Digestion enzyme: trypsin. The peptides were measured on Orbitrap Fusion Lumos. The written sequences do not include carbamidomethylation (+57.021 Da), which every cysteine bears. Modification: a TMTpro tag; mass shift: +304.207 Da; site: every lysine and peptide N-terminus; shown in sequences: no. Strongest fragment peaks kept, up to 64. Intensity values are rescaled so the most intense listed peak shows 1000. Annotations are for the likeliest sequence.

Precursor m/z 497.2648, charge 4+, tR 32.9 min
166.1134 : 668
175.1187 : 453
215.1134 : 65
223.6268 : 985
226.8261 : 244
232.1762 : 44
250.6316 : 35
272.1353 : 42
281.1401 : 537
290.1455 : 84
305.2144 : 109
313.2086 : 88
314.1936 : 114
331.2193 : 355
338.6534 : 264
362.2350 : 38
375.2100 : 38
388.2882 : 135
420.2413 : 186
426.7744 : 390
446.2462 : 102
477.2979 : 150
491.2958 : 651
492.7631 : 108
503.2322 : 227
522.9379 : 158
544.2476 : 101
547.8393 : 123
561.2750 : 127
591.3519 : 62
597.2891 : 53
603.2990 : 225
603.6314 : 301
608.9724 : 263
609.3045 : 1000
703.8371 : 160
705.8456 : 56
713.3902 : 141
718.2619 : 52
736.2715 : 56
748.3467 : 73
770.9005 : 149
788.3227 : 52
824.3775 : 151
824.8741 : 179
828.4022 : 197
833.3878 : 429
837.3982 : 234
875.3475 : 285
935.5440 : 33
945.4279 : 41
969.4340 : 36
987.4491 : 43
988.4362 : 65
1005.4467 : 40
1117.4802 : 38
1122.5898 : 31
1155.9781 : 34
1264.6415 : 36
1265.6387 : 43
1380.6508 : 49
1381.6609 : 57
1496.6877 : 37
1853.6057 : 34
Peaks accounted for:
| m/z | ion |
|---|---|
| 166.11 | y2++ |
| 175.12 | y1 |
| 215.11 | y3-NH3++ |
| 223.63 | y3++ |
| 272.14 | y4-H2O++ |
| 281.14 | y4++ |
| 305.21 | intact tag |
| 313.21 | y2-H2O |
| 314.19 | y2-NH3 |
| 331.22 | y2 |
| 338.65 | y5++ |
| 420.24 | b1 |
| 426.77 | b2++ |
| 446.25 | y3 |
| 491.30 | b3++ |
| 492.76 | precursor-H2O++++ |
| 503.23 | y8++ |
| 522.94 | y10+++ |
| 544.25 | y4-NH3 |
| 547.84 | b4++ |
| 561.28 | y4 |
| 591.35 | b5++ |
| 713.39 | b7++ |
| 770.90 | b8++ |
| 788.32 | y6-NH3 |
| 875.35 | y7-NH3 |
| 987.45 | y8-H2O |
| 988.44 | y8-NH3 |
| 1117.48 | y9-NH3 |
Likeliest peptide: DKEISEDDDRR
Estimated confidence: firm
Molecular formula: C69[13C]14H138N20[15N]4O31
Monoisotopic mass: 1985.0311 Da
Matched intensity: 59%
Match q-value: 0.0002
Order not fixed by the main ion series: none